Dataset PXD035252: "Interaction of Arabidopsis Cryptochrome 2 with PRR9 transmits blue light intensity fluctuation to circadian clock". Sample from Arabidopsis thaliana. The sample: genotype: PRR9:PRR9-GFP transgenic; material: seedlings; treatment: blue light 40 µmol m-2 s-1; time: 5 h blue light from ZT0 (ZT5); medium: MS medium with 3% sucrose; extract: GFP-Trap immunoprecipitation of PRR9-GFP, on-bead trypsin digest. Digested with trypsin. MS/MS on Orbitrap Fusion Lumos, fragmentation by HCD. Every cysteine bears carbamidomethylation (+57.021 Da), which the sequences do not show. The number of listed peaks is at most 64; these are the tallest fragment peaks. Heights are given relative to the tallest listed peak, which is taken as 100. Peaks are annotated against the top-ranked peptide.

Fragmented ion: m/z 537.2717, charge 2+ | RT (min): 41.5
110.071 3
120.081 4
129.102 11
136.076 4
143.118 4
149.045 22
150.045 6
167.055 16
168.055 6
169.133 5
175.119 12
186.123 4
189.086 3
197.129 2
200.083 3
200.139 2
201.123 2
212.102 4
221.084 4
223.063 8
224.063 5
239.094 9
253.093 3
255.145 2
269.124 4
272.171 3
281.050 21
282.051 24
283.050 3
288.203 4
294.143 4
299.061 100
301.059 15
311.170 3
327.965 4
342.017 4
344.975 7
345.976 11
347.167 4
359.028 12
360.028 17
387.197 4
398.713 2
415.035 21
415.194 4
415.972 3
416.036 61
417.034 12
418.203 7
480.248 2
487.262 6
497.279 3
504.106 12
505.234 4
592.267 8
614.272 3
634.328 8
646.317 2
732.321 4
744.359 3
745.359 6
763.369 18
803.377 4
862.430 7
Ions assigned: 175.119 y1, 272.171 y2, 487.262 y4, 634.328 y5, 763.369 y6, 862.430 y7, 480.248 y8++, 212.102 b2, 311.170 b3, 255.145 y2-NH3, 745.359 y6-H2O, 294.143 b3-NH3, 120.081 imm(F)
Proposed sequence: NPVEFSQPR
ID confidence: 0.90
Modifications: none | Elemental formula: C47H72N14O15 | Monoisotopic mass: 1072.5302 Da | Error: -1.2 ppm | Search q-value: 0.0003